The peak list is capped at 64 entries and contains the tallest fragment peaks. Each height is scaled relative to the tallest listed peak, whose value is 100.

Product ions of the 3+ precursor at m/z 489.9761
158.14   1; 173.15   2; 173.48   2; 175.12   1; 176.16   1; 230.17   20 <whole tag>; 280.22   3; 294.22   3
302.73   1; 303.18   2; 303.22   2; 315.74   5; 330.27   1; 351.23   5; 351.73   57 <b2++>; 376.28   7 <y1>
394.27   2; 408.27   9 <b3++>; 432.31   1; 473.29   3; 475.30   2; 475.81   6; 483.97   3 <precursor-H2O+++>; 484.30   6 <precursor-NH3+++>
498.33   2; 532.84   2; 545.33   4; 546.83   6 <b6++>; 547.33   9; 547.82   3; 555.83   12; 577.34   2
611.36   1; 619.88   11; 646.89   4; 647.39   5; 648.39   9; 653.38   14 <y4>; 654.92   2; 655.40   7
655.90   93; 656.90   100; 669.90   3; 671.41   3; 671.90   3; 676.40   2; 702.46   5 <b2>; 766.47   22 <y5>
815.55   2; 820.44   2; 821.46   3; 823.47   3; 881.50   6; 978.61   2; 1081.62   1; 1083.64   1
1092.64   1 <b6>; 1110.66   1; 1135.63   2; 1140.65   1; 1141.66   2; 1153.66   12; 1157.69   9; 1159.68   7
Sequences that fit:
1. [TMT6plex]-DK[TMT6plex]LGYGK[TMT6plex], probability 50%
2. [TMT6plex]-K[TMT6plex]DLGYGK[TMT6plex], probability 20%
3. other, probability 30%
The order of two neighbouring residues is in doubt.

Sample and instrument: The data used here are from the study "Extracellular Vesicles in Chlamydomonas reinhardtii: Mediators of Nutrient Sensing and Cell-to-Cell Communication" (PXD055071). Origin (species): Chlamydomonas reinhardtii. Sample details: material: extracellular vesicles from culture medium. Proteins were digested with trypsin. Precursors were fragmented using HCD; instrument: Orbitrap Fusion.